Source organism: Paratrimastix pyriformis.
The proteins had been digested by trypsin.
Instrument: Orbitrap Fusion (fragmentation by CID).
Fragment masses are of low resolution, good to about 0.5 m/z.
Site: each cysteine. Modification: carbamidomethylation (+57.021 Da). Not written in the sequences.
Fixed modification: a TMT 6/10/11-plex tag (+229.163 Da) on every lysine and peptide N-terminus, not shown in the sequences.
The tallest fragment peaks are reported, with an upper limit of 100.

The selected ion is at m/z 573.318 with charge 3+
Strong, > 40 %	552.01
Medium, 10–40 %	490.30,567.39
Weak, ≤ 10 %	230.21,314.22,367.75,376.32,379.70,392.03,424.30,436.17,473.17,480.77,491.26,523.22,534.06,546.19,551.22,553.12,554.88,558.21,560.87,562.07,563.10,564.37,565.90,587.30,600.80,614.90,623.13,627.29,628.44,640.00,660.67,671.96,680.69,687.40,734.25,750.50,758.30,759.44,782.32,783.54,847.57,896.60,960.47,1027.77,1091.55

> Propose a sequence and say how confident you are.
1. DLEM[+15.9949]LLMHNK (99%)

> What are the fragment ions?
376.32 y1, 490.30 y2, 627.29 y3, 314.22 y3++, 758.30 y4, 379.70 y4++, 734.25 b4, 847.57 b5, 960.47 b6, 1091.55 b7, 546.19 b7++, 614.90 b8++, 671.96 b9++, 567.39 precursor-H2O+++, 491.26 y2 13C, 628.44 y3 13C, 759.44 y4 13C

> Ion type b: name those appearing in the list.
b4, b5, b6, b7, b8 and b9.

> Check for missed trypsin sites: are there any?
It has none.